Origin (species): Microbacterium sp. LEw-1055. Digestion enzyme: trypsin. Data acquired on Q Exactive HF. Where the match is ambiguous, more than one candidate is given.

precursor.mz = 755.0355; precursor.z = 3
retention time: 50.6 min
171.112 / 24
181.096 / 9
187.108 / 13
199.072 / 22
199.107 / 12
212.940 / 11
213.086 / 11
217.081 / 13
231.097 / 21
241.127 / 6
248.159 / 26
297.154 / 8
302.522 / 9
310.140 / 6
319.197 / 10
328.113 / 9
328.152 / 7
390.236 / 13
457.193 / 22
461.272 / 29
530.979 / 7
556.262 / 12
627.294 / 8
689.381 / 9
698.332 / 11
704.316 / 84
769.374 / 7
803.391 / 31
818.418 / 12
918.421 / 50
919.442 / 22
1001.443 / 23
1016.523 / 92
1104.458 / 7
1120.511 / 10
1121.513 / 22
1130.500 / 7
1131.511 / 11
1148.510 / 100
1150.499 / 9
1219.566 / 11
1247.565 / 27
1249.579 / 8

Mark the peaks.
248.159  y2 +TK
319.197  y3 +A
390.236  y4 +A
461.272  y5 +A
689.381  y7 +EV
818.418  y8 +E
1016.523  y10 +PT
704.316  b6
803.391  b7 +V
918.421  b8 +D
1148.510  b10 +TE
1247.565  b11 +V
187.108  y4-NH3^2+
241.127  b2-NH3
1001.443  b9-H2O
1130.500  b10-H2O
1120.511  a10
171.112  VA internal
181.096  PT-H2O internal
199.072  DT-H2O internal
199.107  PT internal
213.086  TE-H2O internal
217.081  DT internal
231.097  TE internal
310.140  PTE-H2O internal
328.152  PTE internal
457.193  PTEE internal
556.262  PTEEV internal
627.294  PTEEVA internal

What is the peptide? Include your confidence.
TRTTEDVDTEVPTEEVAAATK (near certain, 99%)

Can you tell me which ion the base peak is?
m/z: 1148.510 | Ion: b10 | Description: the first 10 residues (TRTTEDVDTE), charge 1+

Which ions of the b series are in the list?
b6, b7, b8, b10 and b11.